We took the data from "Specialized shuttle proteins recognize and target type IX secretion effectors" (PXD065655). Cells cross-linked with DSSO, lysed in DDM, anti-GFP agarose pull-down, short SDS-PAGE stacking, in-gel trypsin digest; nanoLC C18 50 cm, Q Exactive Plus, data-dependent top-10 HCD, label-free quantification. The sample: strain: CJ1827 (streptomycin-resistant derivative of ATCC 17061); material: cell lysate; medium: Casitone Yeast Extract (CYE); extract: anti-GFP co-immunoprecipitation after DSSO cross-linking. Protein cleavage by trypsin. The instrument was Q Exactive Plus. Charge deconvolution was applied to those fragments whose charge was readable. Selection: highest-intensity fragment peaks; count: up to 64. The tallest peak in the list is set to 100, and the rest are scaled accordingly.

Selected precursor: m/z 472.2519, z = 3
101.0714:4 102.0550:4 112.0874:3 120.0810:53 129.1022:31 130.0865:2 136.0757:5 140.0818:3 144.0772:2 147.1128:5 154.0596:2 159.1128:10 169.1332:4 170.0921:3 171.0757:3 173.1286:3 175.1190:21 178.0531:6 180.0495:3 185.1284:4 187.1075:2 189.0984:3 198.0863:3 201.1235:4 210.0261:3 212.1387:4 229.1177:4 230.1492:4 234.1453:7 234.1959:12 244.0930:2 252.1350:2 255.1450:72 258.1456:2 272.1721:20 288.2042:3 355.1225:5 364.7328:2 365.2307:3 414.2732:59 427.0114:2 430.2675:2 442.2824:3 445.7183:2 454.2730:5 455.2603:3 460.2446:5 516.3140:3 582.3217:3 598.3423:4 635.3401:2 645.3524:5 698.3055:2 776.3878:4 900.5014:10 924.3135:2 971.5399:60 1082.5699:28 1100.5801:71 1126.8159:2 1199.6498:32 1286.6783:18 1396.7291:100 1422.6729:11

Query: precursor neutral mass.
Mass (neutral) 1413.734 Da, computed as (m/z − 1.00728) × 3.

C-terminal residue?
Arginine, R.

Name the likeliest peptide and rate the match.
QSVEAD(cam)INGLRR (prob. 0.90)

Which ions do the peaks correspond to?
101.07: a1
102.06: immonium E
112.09: immonium R-NH3
175.12: y1
198.09: b2-H2O
364.73: y6 2+
598.34: y5-NH3
900.50: y7
971.54: y8
1082.57: y9-H2O
1100.58: y9
1199.65: y10
1286.68: y11

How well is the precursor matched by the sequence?
The error is +1.0 ppm relative to the theoretical m/z of 472.2514.

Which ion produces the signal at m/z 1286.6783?
The m/z 1286.6783 peak is y11, meaning the last 11 residues (SVEADINGLRR), charge 1+.